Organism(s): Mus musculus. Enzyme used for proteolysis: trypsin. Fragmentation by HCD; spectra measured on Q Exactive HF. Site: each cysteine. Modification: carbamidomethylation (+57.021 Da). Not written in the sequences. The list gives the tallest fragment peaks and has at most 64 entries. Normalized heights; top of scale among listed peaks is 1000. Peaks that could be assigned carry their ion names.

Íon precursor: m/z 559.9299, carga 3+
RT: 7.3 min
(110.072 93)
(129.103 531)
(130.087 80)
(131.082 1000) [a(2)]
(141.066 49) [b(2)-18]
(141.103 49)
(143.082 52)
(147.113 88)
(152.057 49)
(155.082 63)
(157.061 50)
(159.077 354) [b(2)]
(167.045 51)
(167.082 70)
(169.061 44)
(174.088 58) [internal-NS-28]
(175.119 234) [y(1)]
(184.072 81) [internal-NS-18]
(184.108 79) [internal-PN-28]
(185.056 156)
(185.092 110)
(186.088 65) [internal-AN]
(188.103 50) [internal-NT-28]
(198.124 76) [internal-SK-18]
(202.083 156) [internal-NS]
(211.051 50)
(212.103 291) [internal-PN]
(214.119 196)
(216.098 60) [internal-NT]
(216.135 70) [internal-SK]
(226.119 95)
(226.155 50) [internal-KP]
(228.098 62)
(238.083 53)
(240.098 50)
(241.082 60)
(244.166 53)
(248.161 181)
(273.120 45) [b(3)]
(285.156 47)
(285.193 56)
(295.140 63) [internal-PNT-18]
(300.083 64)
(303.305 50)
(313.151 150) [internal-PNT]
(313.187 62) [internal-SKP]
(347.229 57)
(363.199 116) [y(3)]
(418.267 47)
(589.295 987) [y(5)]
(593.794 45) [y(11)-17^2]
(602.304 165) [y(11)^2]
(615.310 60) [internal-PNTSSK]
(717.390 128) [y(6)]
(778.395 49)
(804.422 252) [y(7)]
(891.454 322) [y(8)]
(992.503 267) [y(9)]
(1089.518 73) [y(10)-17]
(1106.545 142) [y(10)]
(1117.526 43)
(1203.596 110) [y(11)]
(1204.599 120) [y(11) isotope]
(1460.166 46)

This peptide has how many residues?
A total of 16 residues.

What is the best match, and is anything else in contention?
  SANSDPNTSSKPESTR: firm